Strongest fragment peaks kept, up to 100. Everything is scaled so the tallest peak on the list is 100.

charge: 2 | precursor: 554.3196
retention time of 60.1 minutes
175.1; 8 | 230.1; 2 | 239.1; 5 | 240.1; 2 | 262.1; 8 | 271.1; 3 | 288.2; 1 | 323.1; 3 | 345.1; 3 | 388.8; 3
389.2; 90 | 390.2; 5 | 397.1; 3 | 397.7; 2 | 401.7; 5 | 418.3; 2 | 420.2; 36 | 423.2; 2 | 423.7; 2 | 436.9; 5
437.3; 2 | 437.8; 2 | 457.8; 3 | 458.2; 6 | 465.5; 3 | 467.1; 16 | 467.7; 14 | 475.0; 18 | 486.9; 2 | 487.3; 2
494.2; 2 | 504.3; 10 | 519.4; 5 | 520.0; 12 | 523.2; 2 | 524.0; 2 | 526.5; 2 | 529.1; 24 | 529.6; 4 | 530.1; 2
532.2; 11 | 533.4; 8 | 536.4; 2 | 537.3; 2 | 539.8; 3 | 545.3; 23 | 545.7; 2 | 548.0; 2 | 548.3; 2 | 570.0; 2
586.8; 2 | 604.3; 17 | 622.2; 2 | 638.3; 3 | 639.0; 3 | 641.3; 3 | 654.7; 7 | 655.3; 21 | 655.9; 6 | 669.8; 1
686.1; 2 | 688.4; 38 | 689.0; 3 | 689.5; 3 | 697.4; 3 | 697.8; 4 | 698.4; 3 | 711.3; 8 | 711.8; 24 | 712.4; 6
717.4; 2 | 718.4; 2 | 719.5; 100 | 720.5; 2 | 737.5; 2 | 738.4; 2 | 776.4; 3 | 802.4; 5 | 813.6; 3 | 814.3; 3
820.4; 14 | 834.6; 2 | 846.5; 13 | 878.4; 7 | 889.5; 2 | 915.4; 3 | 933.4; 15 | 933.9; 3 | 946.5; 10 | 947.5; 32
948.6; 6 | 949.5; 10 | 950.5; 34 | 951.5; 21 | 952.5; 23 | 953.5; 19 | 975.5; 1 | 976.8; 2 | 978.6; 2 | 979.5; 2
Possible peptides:
  [+304.2071]-DLADTLR, 65%
  [+304.2071]-DIADTLR, 30%
Assigned peaks for the first candidate:
175.1 → y1
288.2 → y2
389.2 → y3
390.2 → y3 isotope
420.2 → b1
487.3 → y4-NH3
504.3 → y4
545.3 → precursor-H2O++
604.3 → b3
688.4 → y6
719.5 → b4
720.5 → b4 isotope
802.4 → b5-H2O
820.4 → b5
933.4 → b6

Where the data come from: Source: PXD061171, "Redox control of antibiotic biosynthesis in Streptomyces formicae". This sample is of Streptomyces formicae origin. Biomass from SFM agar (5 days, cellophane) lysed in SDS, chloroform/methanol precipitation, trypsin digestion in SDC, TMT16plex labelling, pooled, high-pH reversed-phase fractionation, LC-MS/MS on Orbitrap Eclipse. Cleavage enzyme: trypsin. The mass spectrometer used was Orbitrap Eclipse, with CID as the fragmentation method. Low-resolution MS/MS; allow 0.5 m/z on fragment masses.